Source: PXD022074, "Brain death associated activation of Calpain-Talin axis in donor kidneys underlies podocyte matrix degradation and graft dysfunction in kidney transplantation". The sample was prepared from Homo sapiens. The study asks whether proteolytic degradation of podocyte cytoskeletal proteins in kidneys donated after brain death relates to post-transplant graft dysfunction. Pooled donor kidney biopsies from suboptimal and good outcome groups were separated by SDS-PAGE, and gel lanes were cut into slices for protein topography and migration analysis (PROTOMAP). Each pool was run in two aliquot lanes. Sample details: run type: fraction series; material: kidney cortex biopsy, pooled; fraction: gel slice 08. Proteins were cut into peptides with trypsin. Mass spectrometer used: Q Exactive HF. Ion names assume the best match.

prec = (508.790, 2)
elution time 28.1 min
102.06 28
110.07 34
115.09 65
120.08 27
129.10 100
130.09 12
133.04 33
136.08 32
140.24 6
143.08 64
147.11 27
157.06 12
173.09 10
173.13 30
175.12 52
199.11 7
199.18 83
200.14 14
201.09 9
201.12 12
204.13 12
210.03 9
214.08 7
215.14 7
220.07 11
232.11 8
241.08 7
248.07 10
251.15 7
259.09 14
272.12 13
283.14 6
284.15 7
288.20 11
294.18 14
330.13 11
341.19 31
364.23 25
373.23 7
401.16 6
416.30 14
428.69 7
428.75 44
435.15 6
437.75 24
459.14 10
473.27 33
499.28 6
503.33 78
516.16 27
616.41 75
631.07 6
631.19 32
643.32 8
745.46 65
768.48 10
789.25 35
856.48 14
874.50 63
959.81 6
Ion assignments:
ion	m/z
y1 +R	175.12
y2 +L	288.20
y3 +K	416.30
y4 +S	503.33
y5 +L	616.41
y6 +E	745.46
y6(2+)	373.23
y7 +E	874.50
y7(2+)	437.75
y8(2+) +A	473.27
b2 +AA	143.08
b3 +E	272.12
b4 +E	401.16
y6-18(2+)	364.23
y7-18	856.48
y7-18(2+)	428.75
a2	115.09
int. AE-28	173.09
int. LS-28	173.13
int. AE	201.09
int. LS	201.12
int. EE-18	241.08
int. EE	259.09
int. AEE	330.13
E immonium	102.06
Peptide call: AAEELSKLR
Reliability: 99%
Molecular formula: C43H77N13O15
Monoisotopic mass: 1015.5662 Da
Matched intensity: 54%
Bonds covered: 8 of 8
From protein: Programmed cell death 6-interacting protein (PDCD6IP, Q8WUM4)
Organism: Homo sapiens
Neutral mass: 1015.565 Da